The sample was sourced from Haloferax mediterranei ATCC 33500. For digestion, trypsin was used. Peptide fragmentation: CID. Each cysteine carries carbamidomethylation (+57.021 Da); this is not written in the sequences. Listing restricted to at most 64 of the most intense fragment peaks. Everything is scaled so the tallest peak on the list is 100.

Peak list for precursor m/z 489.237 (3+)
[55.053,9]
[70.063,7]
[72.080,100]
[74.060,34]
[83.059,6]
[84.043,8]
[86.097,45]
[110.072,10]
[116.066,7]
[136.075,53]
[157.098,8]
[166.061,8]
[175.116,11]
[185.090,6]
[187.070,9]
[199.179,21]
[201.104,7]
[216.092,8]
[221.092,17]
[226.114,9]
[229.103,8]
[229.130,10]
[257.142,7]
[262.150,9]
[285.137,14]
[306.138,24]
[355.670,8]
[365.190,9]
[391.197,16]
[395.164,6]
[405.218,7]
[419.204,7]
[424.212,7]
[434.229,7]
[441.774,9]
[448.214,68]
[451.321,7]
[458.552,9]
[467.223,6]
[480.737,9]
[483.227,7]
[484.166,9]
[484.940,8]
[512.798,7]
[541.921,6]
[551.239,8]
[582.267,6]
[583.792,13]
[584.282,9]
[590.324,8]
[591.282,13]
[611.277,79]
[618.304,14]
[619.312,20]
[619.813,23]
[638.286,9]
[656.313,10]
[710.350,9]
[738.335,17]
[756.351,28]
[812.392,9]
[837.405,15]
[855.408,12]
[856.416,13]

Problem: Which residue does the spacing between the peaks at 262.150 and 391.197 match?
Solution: The residue mass of glutamate (E) is 129.043, which matches the gap of 129.047.

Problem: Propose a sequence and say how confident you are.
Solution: FHPMAATVYGESR
Match confidence: secure, 99%

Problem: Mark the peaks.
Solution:
70.06  immonium P
72.08  immonium V
74.06  immonium T
84.04  immonium E-18
110.07  immonium H
136.08  immonium Y
175.12  y1
187.07  internal GE
221.09  internal YG
257.14  a2
262.15  y2
285.14  b2
306.14  y5^2+
355.67  y6^2+
391.20  y3
419.20  b8-18^2+
448.21  y4
483.23  p-18^3+
591.28  y11^2+
611.28  y5
710.35  y6
738.34  b7-18
756.35  b7
837.41  b8-18
855.41  b8
856.42  b8 isotope

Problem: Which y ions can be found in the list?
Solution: y1, y2, y3, y4, y5, y6 and y11.

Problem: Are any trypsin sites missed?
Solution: None present.

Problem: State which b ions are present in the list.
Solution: b2, b7 and b8.